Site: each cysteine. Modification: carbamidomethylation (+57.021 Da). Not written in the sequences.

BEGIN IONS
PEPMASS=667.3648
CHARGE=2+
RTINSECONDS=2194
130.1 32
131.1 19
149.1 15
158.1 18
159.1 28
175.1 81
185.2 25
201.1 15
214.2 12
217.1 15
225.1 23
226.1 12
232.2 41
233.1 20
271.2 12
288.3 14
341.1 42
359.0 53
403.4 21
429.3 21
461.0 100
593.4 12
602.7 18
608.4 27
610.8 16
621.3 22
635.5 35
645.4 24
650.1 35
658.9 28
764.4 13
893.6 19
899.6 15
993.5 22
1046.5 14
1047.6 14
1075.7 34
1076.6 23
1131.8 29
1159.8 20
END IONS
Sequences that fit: {"LQGDRETVFLR": 0.99}
Modifications: none | From protein: Protocatechuate 3,4-dioxygenase, alpha subunit (pcaG, A0QVK1) | Species: Mycolicibacterium smegmatis
Assigned peaks: y7++ at 461.0, y1 at 175.1, y5 at 635.5, y9-NH3 at 1075.7, y9-NH3 isotope at 1076.6, b2-NH3 at 225.1, b10 at 1159.8, y1-NH3 at 158.1, b8 at 899.6, b9 at 1046.5, y2 at 288.3, y6 at 764.4, a3 or y2-NH3 at 271.2, a2 at 214.2

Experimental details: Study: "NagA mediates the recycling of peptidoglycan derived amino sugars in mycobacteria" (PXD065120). The origin of the sample is Mycolicibacterium smegmatis. The sample: material: whole cells; medium: Middlebrook 7H9; time: mid-exponential phase (OD600 0.8); genotype: wild type. Peptides were produced with trypsin as the protease. Data acquired on Orbitrap Fusion. Fragment m/z values are accurate only to about 0.5.